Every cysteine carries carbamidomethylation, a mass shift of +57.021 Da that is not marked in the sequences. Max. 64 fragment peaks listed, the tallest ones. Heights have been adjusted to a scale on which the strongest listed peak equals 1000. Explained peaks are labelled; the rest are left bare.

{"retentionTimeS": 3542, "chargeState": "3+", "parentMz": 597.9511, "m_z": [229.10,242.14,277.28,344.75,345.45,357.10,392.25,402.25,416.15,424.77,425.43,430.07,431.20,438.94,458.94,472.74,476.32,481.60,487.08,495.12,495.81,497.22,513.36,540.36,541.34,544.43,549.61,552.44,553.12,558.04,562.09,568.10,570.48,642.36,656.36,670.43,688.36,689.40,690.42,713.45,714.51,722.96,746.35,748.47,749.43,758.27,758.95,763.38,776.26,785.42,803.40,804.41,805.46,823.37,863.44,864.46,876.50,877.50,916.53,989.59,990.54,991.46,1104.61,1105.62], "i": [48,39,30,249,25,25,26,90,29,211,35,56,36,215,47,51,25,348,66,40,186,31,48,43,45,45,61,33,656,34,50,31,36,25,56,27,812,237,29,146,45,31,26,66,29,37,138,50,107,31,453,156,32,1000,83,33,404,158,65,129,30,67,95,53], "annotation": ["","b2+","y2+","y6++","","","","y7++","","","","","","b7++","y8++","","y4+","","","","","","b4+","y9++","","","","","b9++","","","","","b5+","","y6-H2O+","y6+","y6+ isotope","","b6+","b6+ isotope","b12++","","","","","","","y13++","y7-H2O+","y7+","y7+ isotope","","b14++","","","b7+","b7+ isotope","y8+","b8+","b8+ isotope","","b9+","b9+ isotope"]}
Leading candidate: LQDREAYIDPDKAEE
Estimated confidence: near certain
Modifications: none
Chemical formula: C76H118N20O30
Theoretical neutral mass: 1790.8323 Da
Precursor error: -0.4 ppm
Explained intensity: 71%
Bonds covered: 11 of 14
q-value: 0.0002
Source protein: Heat shock protein sti1 homolog (sti1, Q9USI5)
Protein positions: 387-401
Neutral mass: 1790.831 Da
Order not shown by the fragments: L1-Q2, D3-R4, P10-D11

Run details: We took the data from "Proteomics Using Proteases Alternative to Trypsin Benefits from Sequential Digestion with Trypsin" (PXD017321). Source species: Schizosaccharomyces pombe OY26. Sample details: strain: oy26; material: whole cell lysate; extract: in-gel digest with GluC. The protein sample was treated with Glu-C for digestion. The fragmentation method was CID, and the measurements were made on LTQ Orbitrap Elite. Fragment tolerance: 0.5 m/z.